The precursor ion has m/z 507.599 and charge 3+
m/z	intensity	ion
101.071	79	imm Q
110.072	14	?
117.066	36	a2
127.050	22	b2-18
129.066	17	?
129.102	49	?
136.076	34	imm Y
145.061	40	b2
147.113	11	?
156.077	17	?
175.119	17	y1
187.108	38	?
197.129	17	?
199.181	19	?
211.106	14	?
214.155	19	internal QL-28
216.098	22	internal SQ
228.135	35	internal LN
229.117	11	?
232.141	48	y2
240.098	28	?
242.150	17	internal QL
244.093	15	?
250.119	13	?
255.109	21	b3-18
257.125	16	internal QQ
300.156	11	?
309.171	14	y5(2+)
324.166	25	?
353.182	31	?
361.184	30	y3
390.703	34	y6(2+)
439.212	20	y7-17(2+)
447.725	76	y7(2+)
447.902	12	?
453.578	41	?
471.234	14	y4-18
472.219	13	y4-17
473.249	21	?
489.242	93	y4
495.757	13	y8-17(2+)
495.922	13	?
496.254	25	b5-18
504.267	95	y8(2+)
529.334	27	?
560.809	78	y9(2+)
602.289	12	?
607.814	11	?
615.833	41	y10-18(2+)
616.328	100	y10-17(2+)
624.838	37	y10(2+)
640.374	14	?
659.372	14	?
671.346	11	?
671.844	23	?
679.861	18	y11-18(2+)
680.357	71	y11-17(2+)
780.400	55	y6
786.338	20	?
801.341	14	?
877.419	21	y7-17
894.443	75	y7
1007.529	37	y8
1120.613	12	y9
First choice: GSQQLLNYKQEGR, firm
Formula: C64H105N21O22
Intensity explained: 71%
Bond coverage: 11 of 12
Peptide ends: one end was not made by the enzyme
Order taken from the database: G1-S2

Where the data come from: Origin (species): Homo sapiens. Recorded for this sample: material: sperm; extract: acid-extracted protamines, gel bands of protamine 1 and 2. Peptides were generated by digestion with trypsin. The data come from Orbitrap Fusion Lumos.